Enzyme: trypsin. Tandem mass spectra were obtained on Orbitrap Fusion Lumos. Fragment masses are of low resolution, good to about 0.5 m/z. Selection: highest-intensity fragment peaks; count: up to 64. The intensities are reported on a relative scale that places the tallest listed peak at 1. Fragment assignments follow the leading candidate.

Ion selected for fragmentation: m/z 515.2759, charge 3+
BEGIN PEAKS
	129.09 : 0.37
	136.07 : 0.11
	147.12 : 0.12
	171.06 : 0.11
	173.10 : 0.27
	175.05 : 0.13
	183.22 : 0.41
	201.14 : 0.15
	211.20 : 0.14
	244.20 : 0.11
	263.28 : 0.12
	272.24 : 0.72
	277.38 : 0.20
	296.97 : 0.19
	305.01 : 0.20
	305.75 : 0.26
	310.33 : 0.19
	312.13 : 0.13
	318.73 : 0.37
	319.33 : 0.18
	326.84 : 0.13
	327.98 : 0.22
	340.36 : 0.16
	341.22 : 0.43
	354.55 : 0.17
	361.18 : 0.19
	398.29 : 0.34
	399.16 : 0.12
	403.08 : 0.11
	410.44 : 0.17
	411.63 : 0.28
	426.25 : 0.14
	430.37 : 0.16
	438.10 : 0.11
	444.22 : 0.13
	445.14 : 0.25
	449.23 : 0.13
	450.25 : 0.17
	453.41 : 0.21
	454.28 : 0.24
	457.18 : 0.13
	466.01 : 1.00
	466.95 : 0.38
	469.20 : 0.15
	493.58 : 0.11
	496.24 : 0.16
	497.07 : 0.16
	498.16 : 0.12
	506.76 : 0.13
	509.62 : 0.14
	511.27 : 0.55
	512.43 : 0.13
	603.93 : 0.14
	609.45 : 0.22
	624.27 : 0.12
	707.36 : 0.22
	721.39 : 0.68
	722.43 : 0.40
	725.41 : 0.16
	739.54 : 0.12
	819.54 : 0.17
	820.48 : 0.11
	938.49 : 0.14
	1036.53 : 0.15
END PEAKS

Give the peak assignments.
y1 +R 175.05 | y2 +P 272.24 | y4 +GS(+79.97) 496.24 | y5 +I 609.45 | y7 +PI 819.54 | y7²⁺ 410.44 | b5²⁺ 277.38 | b6²⁺ +T 327.98 | b7 +A 725.41 | b8²⁺ +P 411.63 | y3-H3PO4 341.22 | y5-H3PO4 511.27 | y4-H3PO4 or b4-H2O 398.29 | parent-H2O³⁺ 509.62 | y5-H3PO4 M+1 512.43 | y7 M+1 820.48

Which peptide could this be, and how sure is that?
KLSSHTAPIIGS(+79.97)PR
Est. probability: 99%

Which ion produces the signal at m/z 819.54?
That's y7 at m/z 819.54, in other words the last 7 residues (PIIGSPR), charge 1+.